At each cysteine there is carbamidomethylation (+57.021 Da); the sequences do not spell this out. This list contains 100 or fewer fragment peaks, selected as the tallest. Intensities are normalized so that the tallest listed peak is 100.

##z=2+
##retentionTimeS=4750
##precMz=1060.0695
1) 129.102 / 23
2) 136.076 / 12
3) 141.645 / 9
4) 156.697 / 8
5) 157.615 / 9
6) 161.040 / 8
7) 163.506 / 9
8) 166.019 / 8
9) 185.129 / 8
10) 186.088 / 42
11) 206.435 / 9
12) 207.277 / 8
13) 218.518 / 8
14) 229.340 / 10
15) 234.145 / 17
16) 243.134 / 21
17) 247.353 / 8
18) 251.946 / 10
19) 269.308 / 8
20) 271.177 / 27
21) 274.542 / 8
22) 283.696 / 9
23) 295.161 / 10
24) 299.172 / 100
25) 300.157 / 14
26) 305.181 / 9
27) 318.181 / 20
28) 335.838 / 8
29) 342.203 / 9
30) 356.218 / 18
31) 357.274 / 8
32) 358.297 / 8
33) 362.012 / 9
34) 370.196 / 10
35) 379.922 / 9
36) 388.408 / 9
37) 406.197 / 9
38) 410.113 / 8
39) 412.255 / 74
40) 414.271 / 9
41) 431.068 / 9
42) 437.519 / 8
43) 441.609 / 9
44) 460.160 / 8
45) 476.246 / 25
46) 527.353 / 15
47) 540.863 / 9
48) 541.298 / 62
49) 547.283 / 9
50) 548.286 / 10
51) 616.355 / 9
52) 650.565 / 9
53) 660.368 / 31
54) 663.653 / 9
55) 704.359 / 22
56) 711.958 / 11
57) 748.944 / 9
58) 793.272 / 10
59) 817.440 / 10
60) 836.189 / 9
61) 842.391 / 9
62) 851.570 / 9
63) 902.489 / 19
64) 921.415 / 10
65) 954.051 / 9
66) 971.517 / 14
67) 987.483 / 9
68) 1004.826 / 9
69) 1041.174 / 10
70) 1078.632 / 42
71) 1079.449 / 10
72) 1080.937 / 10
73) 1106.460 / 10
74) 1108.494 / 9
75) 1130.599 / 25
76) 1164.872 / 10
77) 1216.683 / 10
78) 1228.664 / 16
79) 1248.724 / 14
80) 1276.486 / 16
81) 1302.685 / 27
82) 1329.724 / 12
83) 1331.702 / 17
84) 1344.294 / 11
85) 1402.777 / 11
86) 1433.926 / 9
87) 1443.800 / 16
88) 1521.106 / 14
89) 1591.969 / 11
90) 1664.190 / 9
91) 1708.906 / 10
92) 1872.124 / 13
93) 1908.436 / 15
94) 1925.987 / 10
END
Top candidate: [Carbamyl]-AAILEYLTAEVLELAGNASK - confident
PTMs: carbamylation on the N-terminus; Precursor mass error: +1.7 ppm; Matched intensity: 44%; Backbone bonds with an ion: 13 of 19; Observed mass: 2118.124 Da; Stretches of unproven order: A1-A2, T8-A9, E10-V11, L12-E13, G16-N17, S19-K20
Peak labels:
mz,ion
129.102,y1-H2O
136.076,immonium Y
186.088,b2
234.145,y2
271.177,a3
299.172,b3
300.157,internal AEV
305.181,y3
342.203,internal EVL
356.218,internal ILE
406.197,internal LEY
412.255,b4
476.246,y5
541.298,b5
547.283,y6
660.368,y7
704.359,b6
817.440,b7
902.489,y9
971.517,b9-H2O
1130.599,y11
1302.685,y13

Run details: Species sampled: Homo sapiens. Conditions of this sample: clinical group: histologically normal; time: adult; material: natural killer cells; extract: basic reversed-phase peptide fractionation; method: basic reversed-phase fractionation, LTQ Orbitrap Elite; fraction: 02. Precursor fragmentation: HCD.